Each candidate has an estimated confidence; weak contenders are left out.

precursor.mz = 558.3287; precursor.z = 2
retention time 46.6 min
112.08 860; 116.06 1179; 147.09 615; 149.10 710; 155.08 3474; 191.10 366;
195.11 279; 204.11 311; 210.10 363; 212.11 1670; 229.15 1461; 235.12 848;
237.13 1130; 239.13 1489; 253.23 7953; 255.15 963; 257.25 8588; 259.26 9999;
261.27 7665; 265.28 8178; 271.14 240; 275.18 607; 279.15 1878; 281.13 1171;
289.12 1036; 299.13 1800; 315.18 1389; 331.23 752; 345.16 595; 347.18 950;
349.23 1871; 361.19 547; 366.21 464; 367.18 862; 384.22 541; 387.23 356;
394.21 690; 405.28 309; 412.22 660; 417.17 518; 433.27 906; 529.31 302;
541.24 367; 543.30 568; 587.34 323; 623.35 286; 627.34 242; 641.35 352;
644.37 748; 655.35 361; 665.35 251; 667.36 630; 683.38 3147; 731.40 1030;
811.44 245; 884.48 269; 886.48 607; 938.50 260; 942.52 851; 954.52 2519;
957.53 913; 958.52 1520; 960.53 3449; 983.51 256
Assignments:
ion	m/z
y7	683.38
b5	731.40
y2-NH3	255.15
b1	433.27
b4	644.37
b3	587.34
a1	405.28
y5	529.31
b4-NH3	627.34
Rank 1: [TMTpro]-QPGGSIPR 90%
Elemental formula: C42[13C]7H83N13[15N]2O14; Error: +0.8 ppm; Backbone bonds with an ion: 4 of 7; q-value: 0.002; Observed mass: 1114.643 Da; Stretches of unproven order: P2-G3, I6-R8

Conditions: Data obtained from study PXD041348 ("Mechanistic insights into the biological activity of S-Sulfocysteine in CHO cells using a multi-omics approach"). Sample from Cricetulus griseus. Conditions of this sample: run type: fraction series; strain: CHO-K1 GS; material: cells; extract: tryptic peptides, high pH reversed-phase fraction; fraction: fraction 2. Proteolytic enzyme: trypsin. Instrument of acquisition: timsTOF Pro.